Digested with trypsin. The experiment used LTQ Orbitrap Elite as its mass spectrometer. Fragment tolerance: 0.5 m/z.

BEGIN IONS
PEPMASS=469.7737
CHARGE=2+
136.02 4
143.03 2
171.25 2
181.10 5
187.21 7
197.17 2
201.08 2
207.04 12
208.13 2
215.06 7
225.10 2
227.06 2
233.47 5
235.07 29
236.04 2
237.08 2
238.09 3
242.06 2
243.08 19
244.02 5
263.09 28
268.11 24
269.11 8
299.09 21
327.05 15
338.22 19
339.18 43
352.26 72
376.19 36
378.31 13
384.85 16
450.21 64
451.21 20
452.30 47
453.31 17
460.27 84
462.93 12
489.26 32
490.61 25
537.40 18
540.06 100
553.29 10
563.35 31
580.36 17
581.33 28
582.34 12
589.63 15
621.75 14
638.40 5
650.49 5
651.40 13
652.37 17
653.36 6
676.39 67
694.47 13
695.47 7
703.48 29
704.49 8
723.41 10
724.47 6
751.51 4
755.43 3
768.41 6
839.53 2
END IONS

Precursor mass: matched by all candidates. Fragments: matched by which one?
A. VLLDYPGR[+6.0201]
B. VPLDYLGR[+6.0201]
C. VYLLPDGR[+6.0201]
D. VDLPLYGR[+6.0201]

Pick C, VYLLPDGR[+6.0201].

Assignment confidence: very strong
Interpreted peaks: 136.02 -> imm(Y), 181.10 -> y1, 235.07 -> a2, 238.09 -> y2, 263.09 -> b2, 339.18 -> y6 2+, 376.19 -> b3, 450.21 -> y4, 451.21 -> y4 13C, 489.26 -> b4, 563.35 -> y5, 676.39 -> y6, 839.53 -> y7